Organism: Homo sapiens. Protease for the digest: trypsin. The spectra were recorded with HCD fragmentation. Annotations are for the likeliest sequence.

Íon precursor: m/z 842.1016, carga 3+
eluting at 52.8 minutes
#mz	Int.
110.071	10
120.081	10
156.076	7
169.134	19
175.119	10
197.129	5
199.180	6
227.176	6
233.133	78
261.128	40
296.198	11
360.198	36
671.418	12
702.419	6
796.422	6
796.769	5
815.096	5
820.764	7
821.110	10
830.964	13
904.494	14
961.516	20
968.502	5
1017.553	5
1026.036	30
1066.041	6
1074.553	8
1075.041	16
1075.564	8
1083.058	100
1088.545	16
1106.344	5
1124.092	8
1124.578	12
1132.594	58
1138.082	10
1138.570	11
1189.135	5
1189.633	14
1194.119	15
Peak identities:
175.119  y1
671.418  y6
830.964  y14^2
904.494  y15^2
961.516  y16^2
1026.036  y17^2
1083.058  y18^2
1132.594  y19^2
1189.135  y20^2
261.128  b2
360.198  b3
1074.553  y18-NH3^2
197.129  b2-CH4SO
296.198  b3-CH4SO
233.133  a2
120.081  Imm-F
1189.633  y20^2 isotope
Candidate: M(ox)LVNENFEEYLRALDVNVALR [good, 90%]
Modified residues: oxidation on M1; Formula: C111H178N30O35S; Matched intensity: 70%; Source protein: Retinol-binding protein 1 (RBP1, P09455); Protein positions: 11-31; Taxon: Homo sapiens; Observed mass: 2523.283 Da; Order not shown by the fragments: E8-D15, V16-L20